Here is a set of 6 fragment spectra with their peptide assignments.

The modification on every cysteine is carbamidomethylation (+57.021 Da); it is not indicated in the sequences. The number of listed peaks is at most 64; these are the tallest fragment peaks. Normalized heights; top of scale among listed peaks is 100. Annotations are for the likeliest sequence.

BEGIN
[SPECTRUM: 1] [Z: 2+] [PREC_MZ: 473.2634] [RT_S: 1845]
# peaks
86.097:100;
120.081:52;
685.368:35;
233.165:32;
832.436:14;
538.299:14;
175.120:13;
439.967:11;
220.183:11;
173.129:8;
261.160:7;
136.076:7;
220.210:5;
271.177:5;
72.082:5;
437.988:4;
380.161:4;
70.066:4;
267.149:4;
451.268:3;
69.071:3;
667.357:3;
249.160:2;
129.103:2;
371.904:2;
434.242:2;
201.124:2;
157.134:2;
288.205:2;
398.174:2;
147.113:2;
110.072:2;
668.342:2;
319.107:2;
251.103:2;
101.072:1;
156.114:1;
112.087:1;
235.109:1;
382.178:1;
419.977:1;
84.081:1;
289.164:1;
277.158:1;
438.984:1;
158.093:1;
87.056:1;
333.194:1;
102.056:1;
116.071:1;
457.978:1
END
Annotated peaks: 175.120 y1+ +R | 288.205 y2+ +I | 451.268 y3+ +Y | 538.299 y4+ +S | 685.368 y5+ +F | 832.436 y6+ +F | 261.160 b2+ +IF | 158.093 y1-NH3+ | 271.177 y2-NH3+ | 434.242 y3-NH3+ | 667.357 y5-H2O+ | 668.342 y5-NH3+ | 233.165 a2+ | 235.109 int FS | 251.103 int SY | 380.161 int FSY-H2O | 382.178 int FFS | 398.174 int FSY | 86.097 Imm-L/I | 112.087 Imm-R-NH3 | 120.081 Imm-F | 136.076 Imm-Y
Proposed peptide: IFFSYIR (prob. 0.99)
Calculated mass: 944.5120 Da | Precursor mass error: +0.3 ppm | Intensity explained: 78% | Species: Toxoplasma gondii

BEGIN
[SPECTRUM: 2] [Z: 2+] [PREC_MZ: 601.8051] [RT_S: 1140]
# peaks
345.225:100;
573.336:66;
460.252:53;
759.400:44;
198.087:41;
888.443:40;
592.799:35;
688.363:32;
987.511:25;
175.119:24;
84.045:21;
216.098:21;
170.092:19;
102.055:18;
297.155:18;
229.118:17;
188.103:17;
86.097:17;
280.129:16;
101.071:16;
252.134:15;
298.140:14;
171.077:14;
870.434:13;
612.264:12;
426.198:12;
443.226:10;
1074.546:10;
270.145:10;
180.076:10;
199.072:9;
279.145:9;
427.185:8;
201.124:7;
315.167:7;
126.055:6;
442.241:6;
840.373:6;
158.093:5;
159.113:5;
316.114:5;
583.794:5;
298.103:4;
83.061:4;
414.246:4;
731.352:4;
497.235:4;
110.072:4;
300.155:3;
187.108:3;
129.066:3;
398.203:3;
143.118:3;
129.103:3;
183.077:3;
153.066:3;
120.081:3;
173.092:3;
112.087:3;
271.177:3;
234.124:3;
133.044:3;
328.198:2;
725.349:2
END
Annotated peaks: 175.119 y1+ +R | 345.225 y3+ +GL | 460.252 y4+ +D | 573.336 y5+ +L | 688.363 y6+ +D | 759.400 y7+ +A | 1074.546 y10+ +EVS | 129.066 b2+ +AG | 158.093 y1-NH3+ | 271.177 y2-NH3+ | 328.198 y3-NH3+ | 442.241 y4-H2O+ | 443.226 y4-NH3+ | 426.198 b5-H2O+ | 497.235 b6-H2O+ | 612.264 b7-H2O+ | 725.349 b8-H2O+ | 840.373 b9-H2O+ | 101.071 a2+ | 592.799 prec-H2O++ | 159.113 int VS-CO | 187.108 int VS | 201.124 int EV-CO | 229.118 int EV | 300.155 int ADL | 84.045 Imm-E-H2O | 86.097 Imm-L/I | 102.055 Imm-E | 112.087 Imm-R-NH3
Proposed peptide: AGEVSADLDGLR (prob. 0.99)
Calculated mass: 1201.5939 Da | Precursor mass error: +1.5 ppm | Intensity explained: 60%

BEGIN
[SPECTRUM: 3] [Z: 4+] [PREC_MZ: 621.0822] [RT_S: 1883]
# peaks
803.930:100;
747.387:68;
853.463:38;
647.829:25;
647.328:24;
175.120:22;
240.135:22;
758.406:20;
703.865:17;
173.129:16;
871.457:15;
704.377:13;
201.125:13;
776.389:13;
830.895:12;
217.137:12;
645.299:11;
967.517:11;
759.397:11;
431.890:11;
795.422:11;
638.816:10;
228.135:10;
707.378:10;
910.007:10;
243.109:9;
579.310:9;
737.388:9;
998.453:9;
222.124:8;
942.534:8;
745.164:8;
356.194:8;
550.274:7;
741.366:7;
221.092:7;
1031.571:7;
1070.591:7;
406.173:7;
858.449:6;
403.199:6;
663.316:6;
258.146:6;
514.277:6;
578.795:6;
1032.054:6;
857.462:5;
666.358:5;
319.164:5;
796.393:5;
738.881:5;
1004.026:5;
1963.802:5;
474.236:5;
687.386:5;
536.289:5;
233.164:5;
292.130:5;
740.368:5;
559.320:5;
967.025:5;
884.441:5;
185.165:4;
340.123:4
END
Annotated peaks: 175.120 y1+ +R | 871.457 y7+ | 514.277 y8++ +R | 578.795 y9++ +E | 647.328 y10++ +H | 431.890 y10+++ | 703.865 y11++ +I | 747.387 y12++ +S | 803.930 y13++ +L | 536.289 y13+++ | 853.463 y14++ +V | 910.007 y15++ +L | 967.025 y16++ +N | 258.146 b2+ +EK | 663.316 b6+ | 776.389 b7+ +L | 638.816 y10-NH3++ | 738.881 y12-NH3++ | 795.422 y13-NH3++ | 240.135 b2-H2O+ | 403.199 b3-H2O+ | 645.299 b6-H2O+ | 857.462 b8-H2O+ | 173.129 int LS-CO | 201.125 int LS | 221.092 int YG | 228.135 int NL | 243.109 int GAN | 292.130 int YGA | 356.194 int GANL | 406.173 int YGAN | 647.829 y10++ iso1
Proposed peptide: EKYGANLVLSIHERPTGFFFR (prob. 0.99)
Calculated mass: 2480.2965 Da | Precursor mass error: +1.3 ppm | Intensity explained: 68% | Species: Toxoplasma gondii

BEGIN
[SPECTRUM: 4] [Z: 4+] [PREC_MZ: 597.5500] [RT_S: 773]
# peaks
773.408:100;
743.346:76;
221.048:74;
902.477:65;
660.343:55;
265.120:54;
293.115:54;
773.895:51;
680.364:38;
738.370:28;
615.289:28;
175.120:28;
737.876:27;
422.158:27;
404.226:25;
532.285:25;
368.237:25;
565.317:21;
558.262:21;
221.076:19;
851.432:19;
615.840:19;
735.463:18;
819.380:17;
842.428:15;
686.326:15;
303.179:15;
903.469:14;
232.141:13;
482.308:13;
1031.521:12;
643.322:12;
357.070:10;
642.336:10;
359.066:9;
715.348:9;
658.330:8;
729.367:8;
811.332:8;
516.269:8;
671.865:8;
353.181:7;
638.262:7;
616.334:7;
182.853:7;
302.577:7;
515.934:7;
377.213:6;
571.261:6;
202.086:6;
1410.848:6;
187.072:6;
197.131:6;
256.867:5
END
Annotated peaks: 175.120 y1+ +R | 482.308 y4+ +PPL | 735.463 y6+ +PR | 368.237 y6++ | 565.317 y9++ +HQE | 377.213 y9+++ | 615.840 y10++ +T | 680.364 y11++ +E | 737.876 y12++ +D | 515.934 y13+++ +A | 851.432 y15++ +GV | 558.262 b6+ | 615.289 b7+ +G | 686.326 b8+ +A | 743.346 b9+ +G | 738.370 b22+++ | 729.367 y12-NH3++ | 842.428 y15-H2O++ | 658.330 a8+ | 715.348 a9+ | 516.269 y13+++ iso1
Proposed peptide: GRGTADGAGVADETHQEPRPPLR (prob. 0.99)
Calculated mass: 2386.1738 Da | Precursor mass error: -1.2 ppm | Intensity explained: 37%

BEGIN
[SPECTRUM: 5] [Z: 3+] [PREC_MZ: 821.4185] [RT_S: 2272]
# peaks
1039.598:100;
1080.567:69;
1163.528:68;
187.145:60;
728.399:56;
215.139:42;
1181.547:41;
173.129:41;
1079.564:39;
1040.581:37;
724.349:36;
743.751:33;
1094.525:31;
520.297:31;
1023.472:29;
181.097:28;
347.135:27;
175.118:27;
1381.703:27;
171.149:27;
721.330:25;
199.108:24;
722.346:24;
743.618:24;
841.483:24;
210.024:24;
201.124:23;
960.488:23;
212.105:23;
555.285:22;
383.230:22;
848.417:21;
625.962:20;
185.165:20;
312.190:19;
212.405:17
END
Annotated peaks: 728.399 y6+ | 841.483 y7+ +I | 1039.598 y9+ +PT | 520.297 y9++ | 215.139 b2+ +TL | 724.349 b6+ | 1023.472 b9+ +PMA | 1094.525 b10+ +A | 1181.547 b11+ +S | 1163.528 b11-H2O+ | 187.145 a2+ | 173.129 int SI-CO | 181.097 int PT-H2O | 199.108 int PT | 201.124 int SI | 383.230 int PTIA
Proposed peptide: TLWEHGPMAASIEPTIAFTVYK (prob. 0.90)
Calculated mass: 2461.2352 Da | Precursor mass error: -0.6 ppm | Intensity explained: 54% | Species: Toxoplasma gondii

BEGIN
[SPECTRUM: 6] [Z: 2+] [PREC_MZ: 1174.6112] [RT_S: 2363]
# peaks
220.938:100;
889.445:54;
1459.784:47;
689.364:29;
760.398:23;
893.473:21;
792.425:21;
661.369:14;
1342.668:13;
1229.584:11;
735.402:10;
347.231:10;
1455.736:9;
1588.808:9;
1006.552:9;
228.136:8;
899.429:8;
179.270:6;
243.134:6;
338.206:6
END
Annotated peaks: 347.231 y3+ +SIK | 735.402 y7+ | 792.425 y8+ +G | 893.473 y9+ +T | 1006.552 y10+ +L | 1459.784 y14+ | 1588.808 y15+ +E | 338.206 b3+ +[-17.0265]-QLI | 689.364 b6+ +VDH | 760.398 b7+ +A | 889.445 b8+ +E | 1229.584 b11+ +PEN | 1342.668 b12+ +I | 1455.736 b13+ +L | 661.369 a6+ | 228.136 int NI
Proposed peptide: [-17.0265]-QLIVDHAEPENILTGPGSFSIK (prob. 0.90)
Calculated mass: 2347.2060 Da | Precursor mass error: +0.8 ppm | Intensity explained: 71%

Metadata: The sample originates from Toxoplasma gondii RH. Tachyzoites lysed in NP-40 buffer; anti-HA immunoprecipitation with protein A/G magnetic beads; short SDS-PAGE, in-gel trypsin digestion; LC-MS/MS on Q Exactive HF with HCD fragmentation. The sample: strain: RH TIR1; material: tachyzoites grown in human foreskin fibroblasts; genotype: VMP1 auxin-inducible degron, HA-tagged; treatment: no auxin (IAA); time: 48 h post-infection; extract: anti-HA immunoprecipitate. The digest was prepared with trypsin. Data were collected with HCD fragmentation on Q Exactive HF.